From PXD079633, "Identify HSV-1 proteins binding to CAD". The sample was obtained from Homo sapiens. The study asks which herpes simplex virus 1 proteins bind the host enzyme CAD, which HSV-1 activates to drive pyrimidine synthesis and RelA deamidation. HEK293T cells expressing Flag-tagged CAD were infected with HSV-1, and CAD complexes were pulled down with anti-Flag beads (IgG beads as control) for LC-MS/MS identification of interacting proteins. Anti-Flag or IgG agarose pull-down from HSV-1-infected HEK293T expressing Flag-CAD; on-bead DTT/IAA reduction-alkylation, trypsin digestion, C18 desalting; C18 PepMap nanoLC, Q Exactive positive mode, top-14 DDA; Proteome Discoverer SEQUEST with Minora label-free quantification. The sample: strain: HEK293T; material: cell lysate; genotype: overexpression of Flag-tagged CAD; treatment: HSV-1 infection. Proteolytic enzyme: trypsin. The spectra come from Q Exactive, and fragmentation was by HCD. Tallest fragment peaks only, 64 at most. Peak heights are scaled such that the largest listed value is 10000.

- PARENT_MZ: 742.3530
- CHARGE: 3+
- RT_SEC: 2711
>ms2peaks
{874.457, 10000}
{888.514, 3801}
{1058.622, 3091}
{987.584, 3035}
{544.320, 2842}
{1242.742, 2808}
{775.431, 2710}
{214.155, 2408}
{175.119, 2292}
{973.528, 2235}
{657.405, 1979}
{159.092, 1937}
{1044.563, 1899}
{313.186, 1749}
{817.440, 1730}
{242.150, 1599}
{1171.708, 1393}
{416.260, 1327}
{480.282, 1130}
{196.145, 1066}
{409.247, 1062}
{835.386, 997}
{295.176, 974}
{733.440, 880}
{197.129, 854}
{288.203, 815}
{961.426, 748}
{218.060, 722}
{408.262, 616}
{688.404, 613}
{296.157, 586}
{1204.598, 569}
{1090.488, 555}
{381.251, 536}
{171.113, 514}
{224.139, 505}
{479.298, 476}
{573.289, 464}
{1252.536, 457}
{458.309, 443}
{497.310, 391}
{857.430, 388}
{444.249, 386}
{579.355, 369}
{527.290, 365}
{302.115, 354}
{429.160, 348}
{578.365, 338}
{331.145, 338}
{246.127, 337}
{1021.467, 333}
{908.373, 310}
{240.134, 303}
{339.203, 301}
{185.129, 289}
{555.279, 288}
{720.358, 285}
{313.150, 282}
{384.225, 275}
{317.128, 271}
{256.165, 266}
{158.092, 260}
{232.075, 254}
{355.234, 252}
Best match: IGSSVEFDWC(+57.02)AVGC(+57.02)IQQLR
Assignment confidence: 0.99
Not ruled out: none close
Mods: carbamidomethylation on C10 and carbamidomethylation on C14 | Cleavages seen: 15 of 18 | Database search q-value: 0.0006 | Order not fixed by the main ion series: I1-G2, S3-V5
Fragment assignments: 158.092: y1-NH3 | 159.092: imm(W) | 171.113: b2 | 175.119: y1 | 214.155: int IQ-CO | 218.060: int GC(+57.02) | 232.075: int C(+57.02)A | 240.134: b3-H2O | 242.150: int IQ | 288.203: y2 | 302.115: int DW | 317.128: int VGC(+57.02) | 331.145: int C(+57.02)AV | 416.260: y3 | 444.249: b5 | 527.290: y4-NH3 | 544.320: y4 | 555.279: b6-H2O | 573.289: b6 | 657.405: y5 | 720.358: b7 | 817.440: y6 | 835.386: b8 | 857.430: y7-NH3 | 874.457: y7 | 973.528: y8 | 1021.467: b9 | 1044.563: y9 | 1204.598: y10 | 1252.536: b11